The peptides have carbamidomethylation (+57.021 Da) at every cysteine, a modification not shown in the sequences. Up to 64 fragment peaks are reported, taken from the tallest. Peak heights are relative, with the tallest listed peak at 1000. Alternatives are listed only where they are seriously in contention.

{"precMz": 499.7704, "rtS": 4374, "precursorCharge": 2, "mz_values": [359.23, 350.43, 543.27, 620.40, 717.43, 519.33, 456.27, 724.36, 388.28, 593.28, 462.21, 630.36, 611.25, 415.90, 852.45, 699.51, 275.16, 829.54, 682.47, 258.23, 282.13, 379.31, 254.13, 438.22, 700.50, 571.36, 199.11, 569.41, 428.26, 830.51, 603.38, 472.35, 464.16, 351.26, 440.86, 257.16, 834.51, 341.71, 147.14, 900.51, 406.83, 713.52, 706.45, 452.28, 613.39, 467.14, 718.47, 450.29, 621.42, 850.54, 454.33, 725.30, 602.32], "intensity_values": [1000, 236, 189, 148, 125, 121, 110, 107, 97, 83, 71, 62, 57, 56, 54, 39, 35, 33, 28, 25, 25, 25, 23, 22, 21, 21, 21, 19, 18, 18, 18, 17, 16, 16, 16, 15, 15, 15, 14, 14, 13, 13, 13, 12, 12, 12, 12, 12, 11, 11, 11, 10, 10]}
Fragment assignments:
275.16	y2 +QK
388.28	y3 +L
519.33	y4 +M
620.40	y5 +T
717.43	y6 +P
359.23	y6++
415.90	y7++ +L
282.13	b3 +(-17.03)-QGL
379.31	b4 +P
611.25	b6 +TM
724.36	b7 +L
852.45	b8 +Q
258.23	y2-NH3
699.51	y6-H2O
350.43	y6-H2O++
462.21	b5-H2O
593.28	b6-H2O
254.13	a3
621.42	y5 iso1
700.50	y6-H2O iso1
718.47	y6 iso1
725.30	b7 iso1
Best match: (-17.03)-QGLPTMLQK
P(correct): 0.99
Modified residues: cyclisation to pyroglutamate on the N-terminus
Chemical formula: C44H75N11O13S
Error: -0.4 ppm
Bonds covered: 7 of 8
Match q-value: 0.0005
From protein: PB1 domain-containing protein (mhp683, Q5ZZM4)
Observed mass: 997.526 Da

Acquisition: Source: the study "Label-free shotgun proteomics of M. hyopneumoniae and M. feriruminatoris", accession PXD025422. Organisms in this study: Mesomycoplasma hyopneumoniae 232 and Mycoplasma feriruminatoris. The sample: strain: 232; material: cells; medium: Hayflick medium without glucose with 0.5% sodium pyruvate; time: 48 h growth. The peptides result from digestion with trypsin. Mass spectrometer LTQ Orbitrap Velos, fragmentation CID. Fragments were measured at unit resolution, so match them within 0.5 m/z.